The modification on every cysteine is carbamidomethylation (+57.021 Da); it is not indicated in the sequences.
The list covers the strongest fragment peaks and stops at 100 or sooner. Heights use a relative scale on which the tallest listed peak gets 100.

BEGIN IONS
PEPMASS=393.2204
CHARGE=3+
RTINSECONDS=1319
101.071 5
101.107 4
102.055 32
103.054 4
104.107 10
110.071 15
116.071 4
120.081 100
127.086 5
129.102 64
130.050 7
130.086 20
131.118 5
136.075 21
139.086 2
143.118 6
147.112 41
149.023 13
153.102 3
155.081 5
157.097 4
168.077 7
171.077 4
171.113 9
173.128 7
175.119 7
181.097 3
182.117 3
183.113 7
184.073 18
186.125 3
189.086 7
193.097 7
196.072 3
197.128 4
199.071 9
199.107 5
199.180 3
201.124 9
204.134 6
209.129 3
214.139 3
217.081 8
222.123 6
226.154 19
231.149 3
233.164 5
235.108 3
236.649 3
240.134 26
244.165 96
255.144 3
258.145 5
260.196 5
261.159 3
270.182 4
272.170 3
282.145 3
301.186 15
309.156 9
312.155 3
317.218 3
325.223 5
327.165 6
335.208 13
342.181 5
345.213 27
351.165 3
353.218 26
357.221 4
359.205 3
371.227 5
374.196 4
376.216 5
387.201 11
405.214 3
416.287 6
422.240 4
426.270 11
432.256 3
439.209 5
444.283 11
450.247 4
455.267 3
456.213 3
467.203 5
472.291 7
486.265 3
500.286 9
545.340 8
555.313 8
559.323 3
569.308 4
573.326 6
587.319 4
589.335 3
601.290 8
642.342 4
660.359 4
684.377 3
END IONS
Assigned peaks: {"147.112": "y1", "244.165": "y2", "345.213": "y3", "444.283": "y4", "573.326": "y5", "660.359": "y6", "258.145": "b2", "371.227": "b3", "129.102": "y1-H2O", "130.086": "y1-NH3", "226.154": "y2-H2O", "426.270": "y4-H2O", "555.313": "y5-H2O", "642.342": "y6-H2O", "240.134": "b2-H2O", "353.218": "b3-H2O", "500.286": "b4-H2O", "587.319": "b5-H2O", "102.055": "a1", "171.113": "int TP-CO", "173.128": "int VT-CO", "181.097": "int TP-H2O", "183.113": "int VT-H2O", "189.086": "int SE-CO", "199.071": "int SE-H2O", "199.107": "int TP", "201.124": "int VT", "217.081": "int SE", "233.164": "int IF-CO", "235.108": "int FS", "261.159": "int IF", "101.107": "K immonium", "120.081": "F immonium"}
Matches:
1. EKIFSEVTPK - firm
Chemical formula: C54H88N12O17; Mass error: +0.3 ppm; Bonds covered: 8 of 9; From protein: NAD-dependent protein deacetylase sirtuin-2 (SIRT2, Q8IXJ6); Protein positions: 211-220; Protein's organism: Homo sapiens; Measured neutral mass: 1176.639 Da; Order not shown by the fragments: E1-K2

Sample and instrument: Sample species: Homo sapiens. Sample conditions: run type: fraction series; material: post-mortem brain tissue; clinical group: dementia; fraction: ERLIC fraction 03. The protein sample was treated with trypsin for digestion. Fragmented by HCD.